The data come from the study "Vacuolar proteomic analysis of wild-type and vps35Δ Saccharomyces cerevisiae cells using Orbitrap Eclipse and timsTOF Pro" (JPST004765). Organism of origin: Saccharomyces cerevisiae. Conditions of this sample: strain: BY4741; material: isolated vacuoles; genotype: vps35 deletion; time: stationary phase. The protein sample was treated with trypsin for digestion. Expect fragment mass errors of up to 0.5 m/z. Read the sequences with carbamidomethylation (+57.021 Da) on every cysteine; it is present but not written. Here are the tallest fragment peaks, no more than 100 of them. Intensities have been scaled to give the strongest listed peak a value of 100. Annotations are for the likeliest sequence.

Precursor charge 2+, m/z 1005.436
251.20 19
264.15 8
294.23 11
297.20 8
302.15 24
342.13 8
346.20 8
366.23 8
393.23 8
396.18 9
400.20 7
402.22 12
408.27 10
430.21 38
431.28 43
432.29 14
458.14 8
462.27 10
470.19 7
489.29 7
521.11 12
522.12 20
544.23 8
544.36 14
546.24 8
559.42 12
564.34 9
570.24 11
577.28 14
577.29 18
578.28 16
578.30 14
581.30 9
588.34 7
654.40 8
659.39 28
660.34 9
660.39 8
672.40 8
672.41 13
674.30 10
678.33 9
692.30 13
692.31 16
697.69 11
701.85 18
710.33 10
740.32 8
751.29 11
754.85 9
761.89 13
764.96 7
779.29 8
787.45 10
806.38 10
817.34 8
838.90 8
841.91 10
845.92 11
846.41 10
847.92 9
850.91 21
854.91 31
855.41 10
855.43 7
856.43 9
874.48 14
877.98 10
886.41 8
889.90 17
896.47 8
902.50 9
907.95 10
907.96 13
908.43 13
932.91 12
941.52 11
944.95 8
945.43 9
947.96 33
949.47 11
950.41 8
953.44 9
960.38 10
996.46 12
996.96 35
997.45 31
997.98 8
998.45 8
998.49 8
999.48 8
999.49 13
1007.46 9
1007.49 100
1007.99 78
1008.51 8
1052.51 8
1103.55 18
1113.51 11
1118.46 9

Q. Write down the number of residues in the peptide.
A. A total of 16 residues.

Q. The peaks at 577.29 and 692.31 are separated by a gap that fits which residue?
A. Observed 115.02, residue mass 115.03, matched to aspartate (D).

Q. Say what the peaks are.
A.
431.28 y3
430.21 b3
947.96 y15(2+)
854.91 y14(2+)
659.39 y5
302.15 b2
1103.55 y9
577.29 b4
692.31 b5
874.48 y7
432.29 y3 iso1
544.36 y4
996.46 prec-H2O(2+)
402.22 a3
294.23 y2
674.30 b5-H2O
787.45 y6
806.38 b6
660.34 y5 iso1
1118.46 b9-H2O

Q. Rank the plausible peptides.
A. DWQFDNTNDSQDLHFK
Estimated confidence: almost certain
Could also be: none

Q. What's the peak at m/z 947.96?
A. m/z 947.96 = y15(2+); the last 15 residues (WQFDNTNDSQDLHFK), charge 2+.